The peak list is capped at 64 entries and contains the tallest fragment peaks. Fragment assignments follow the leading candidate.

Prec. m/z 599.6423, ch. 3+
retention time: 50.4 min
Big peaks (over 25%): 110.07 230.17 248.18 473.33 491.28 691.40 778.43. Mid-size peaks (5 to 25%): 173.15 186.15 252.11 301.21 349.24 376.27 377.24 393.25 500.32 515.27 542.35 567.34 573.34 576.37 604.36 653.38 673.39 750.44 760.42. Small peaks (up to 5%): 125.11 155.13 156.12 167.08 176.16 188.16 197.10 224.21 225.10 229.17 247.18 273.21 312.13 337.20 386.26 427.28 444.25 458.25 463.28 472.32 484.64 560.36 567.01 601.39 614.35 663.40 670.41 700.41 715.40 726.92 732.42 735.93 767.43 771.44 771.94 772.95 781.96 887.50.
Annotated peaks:
ion	m/z
imm. H	110.07
intact tag	230.17
y2	473.33
b2	491.28
b4	691.40
b5	778.43
y1	376.27
b5-H2O	760.42
b3	604.36
a3	576.37
b1	377.24
b4-H2O	673.39
a5	750.44
y3-H3PO4	542.35
b7(2+)	515.27
internal-HN	252.11
a1	349.24
a2	463.28
a4	663.40
y4-H3PO4	670.41
internal-SH-CO	197.10
internal-SH	225.10
b6(2+)	458.25
internal-SSH	312.13
Proposed sequence: [TMT6plex]-FNISSHNQS[Phospho]PK[TMT6plex] (99%)
Modifications: a TMT 6/10/11-plex tag on the N-terminus, phosphorylation on S9 and a TMT 6/10/11-plex tag on K11
Chemical formula: C70[13C]8H124N19[15N]2O25P
Explained intensity: 68%
Bond coverage: 9 of 10
Precursor neutral mass: 1795.905 Da

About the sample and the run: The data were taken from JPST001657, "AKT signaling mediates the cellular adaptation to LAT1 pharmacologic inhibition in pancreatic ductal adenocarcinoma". The sample comes from Homo sapiens. Proteolysis was carried out with trypsin. Acquisition was done on Q Exactive.